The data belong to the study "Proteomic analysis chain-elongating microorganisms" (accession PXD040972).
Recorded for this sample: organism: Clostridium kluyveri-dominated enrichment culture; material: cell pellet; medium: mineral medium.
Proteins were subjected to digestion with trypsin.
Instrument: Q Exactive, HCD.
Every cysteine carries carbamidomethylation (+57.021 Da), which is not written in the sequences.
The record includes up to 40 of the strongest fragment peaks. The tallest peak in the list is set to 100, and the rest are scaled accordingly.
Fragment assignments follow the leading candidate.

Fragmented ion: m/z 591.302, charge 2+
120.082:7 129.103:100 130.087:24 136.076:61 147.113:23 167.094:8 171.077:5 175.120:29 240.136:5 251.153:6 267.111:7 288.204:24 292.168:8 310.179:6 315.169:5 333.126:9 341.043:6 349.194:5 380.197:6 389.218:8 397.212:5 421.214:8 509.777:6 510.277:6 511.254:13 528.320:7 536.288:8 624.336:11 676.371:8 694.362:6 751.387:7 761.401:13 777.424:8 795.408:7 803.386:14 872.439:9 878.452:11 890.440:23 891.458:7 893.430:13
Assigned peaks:
- y1-H2O, 129.10
- y1-NH3, 130.09
- immonium Y, 136.08
- y1, 147.11
- b2, 292.17
- y2, 310.18
- internal LNS, 315.17
- internal EHL, 380.20
- y3, 397.21
- b3, 421.21
- y8^2, 509.78
- y8^2 isotope, 510.28
- y4, 511.25
- y5, 624.34
- y6, 761.40
- b7, 872.44
- y7, 890.44
Suggested sequence: YKEHLNSYK (prob. 99%)
PTMs: none
Molecular formula: C54H80N14O16
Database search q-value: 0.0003
Precursor neutral mass: 1180.589 Da